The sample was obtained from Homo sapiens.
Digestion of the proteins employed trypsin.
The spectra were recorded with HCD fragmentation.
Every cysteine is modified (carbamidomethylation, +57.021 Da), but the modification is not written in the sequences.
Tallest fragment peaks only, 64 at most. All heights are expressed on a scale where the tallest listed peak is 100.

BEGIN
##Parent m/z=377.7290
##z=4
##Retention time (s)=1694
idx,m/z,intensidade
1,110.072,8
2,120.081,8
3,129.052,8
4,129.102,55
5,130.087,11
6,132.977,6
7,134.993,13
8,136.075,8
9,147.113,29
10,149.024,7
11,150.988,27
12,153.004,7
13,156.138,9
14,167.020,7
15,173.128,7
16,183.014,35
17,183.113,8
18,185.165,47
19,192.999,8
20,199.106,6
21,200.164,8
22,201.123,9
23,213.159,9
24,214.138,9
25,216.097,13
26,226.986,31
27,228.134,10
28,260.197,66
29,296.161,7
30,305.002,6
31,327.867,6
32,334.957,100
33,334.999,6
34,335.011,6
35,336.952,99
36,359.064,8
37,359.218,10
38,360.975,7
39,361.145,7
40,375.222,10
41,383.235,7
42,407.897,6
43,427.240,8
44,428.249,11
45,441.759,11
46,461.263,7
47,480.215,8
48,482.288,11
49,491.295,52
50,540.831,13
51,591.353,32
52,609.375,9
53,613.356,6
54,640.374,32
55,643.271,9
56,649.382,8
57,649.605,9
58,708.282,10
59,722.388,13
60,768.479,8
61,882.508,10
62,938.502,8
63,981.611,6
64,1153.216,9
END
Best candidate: VLNTVVNKHKDLK
Estimated confidence: very high
Alternative assignments: n/a
Modified residues: none | Theoretical neutral mass: 1506.8882 Da | Precursor mass error: -0.9 ppm | Intensity explained: 40% | Cleavages seen: 10 of 12 | From protein: Calpain-3 (CAPN3, P20807) | Species: Homo sapiens | Observed mass: 1506.887 Da | Stretches of unproven order: V1-L2, H9-K10
Annotation: 147.113 = y1, 260.197 = y2, 375.222 = y3, 640.374 = y5, 768.479 = y6, 882.508 = y7, 441.759 = y7++, 491.295 = y8++, 327.867 = y8+++, 540.831 = y9++, 591.353 = y10++, 213.159 = b2, 428.249 = b4, 129.102 = y1-H2O, 130.087 = y1-NH3, 482.288 = y8-H2O++, 185.165 = a2, 110.072 = imm(H)